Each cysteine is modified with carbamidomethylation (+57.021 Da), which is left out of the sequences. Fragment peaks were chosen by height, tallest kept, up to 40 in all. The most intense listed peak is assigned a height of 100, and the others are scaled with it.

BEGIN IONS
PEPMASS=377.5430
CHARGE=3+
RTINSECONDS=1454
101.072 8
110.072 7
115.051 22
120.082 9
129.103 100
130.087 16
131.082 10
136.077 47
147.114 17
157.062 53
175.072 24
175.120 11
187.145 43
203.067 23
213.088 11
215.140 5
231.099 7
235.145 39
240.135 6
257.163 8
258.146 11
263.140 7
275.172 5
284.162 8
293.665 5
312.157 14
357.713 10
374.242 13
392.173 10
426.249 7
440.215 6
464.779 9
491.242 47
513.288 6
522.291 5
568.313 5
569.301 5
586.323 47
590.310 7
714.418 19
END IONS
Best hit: SDTIKPDVQK
Posterior probability: 0.99
Modifications: none
Formula: C48H83N13O18
Monoisotopic mass: 1129.5979 Da
Precursor mass error: +8.2 ppm
Matched intensity: 50%
Source protein: Peroxiredoxin-1 (PRDX1, Q06830)
Measured neutral mass: 1129.607 Da
Residues whose order the peaks leave open: T3-I4, P6-D7
Fragment annotation: 147.114 y1, 275.172 y2, 374.242 y3, 586.323 y5, 293.665 y5++, 714.418 y6, 357.713 y6++, 464.779 y8++, 522.291 y9++, 203.067 b2, 129.103 y1-H2O, 130.087 y1-NH3, 257.163 y2-H2O, 258.146 y2-NH3, 568.313 y5-H2O, 569.301 y5-NH3, 513.288 y9-H2O++, 175.072 a2, 312.157 int(PDV), 440.215 int(PDVQ), 101.072 imm. Q

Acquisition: The origin of the sample is Homo sapiens. Sample details: method: Q Exactive, LC-MS/MS. For these spectra the fragmentation method was HCD.